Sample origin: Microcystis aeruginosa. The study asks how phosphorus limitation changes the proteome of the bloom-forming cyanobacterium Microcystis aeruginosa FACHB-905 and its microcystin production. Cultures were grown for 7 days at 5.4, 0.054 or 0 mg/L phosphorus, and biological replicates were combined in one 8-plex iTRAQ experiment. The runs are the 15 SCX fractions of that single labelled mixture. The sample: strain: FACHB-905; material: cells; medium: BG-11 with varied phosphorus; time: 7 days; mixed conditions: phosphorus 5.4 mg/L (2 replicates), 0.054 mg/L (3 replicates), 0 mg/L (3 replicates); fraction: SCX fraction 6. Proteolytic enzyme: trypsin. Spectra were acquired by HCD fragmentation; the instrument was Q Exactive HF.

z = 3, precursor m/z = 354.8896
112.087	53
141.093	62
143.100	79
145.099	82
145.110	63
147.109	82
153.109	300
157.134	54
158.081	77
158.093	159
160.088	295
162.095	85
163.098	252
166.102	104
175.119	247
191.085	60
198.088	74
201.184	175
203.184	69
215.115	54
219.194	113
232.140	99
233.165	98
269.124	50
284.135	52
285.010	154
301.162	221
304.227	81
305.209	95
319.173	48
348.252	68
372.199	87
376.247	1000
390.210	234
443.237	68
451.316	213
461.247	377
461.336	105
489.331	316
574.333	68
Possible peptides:
#1 (+304.21)-ALLAASGR (prob. 0.99)
Mods: an iTRAQ 8-plex tag on the N-terminus | Formula: C39[13C]7H83N14[15N]O13 | Calculated mass: 1061.6500 Da | Bonds covered: 7 of 7 | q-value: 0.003 | Species: Microcystis aeruginosa | Residues the ladder does not order: none
Assigned peaks: 112.087: Imm-R-NH3, 158.093: y1-NH3, 160.088: y3²⁺, 175.119: y1, 215.115: y2-NH3, 232.140: y2, 301.162: y3-H2O, 319.173: y3, 348.252: a1, 372.199: y4-H2O, 376.247: b1, 390.210: y4, 443.237: y5-H2O, 461.247: y5, 461.336: a2, 489.331: b2, 574.333: y6